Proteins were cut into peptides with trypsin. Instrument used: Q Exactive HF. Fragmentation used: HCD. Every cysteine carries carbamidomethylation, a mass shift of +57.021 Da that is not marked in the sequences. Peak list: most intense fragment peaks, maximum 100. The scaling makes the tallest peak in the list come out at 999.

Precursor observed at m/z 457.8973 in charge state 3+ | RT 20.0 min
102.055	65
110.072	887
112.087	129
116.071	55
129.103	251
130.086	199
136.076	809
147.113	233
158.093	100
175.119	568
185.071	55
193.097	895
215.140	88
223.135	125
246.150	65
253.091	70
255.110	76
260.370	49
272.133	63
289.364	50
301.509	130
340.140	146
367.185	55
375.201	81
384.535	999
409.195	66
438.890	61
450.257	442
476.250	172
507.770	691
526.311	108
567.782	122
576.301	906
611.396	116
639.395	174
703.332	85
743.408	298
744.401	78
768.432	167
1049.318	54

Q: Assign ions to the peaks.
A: 175.119 (y1) | 375.201 (y3) | 476.250 (y4) | 743.408 (y7) | 450.257 (y8(2+)) | 507.770 (y9(2+)) | 576.301 (y10(2+)) | 384.535 (y10(3+)) | 438.890 (y11(3+)) | 158.093 (y1-NH3) | 567.782 (y10-NH3(2+)) | 340.140 (b3-H2O) | 193.097 (a2) | 215.140 (LT internal) | 409.195 (HDR internal) | 102.055 (imm. E) | 110.072 (imm. H) | 112.087 (imm. R-NH3) | 136.076 (imm. Y)

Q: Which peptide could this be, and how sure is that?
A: GYHDRPGLTAER (0.99)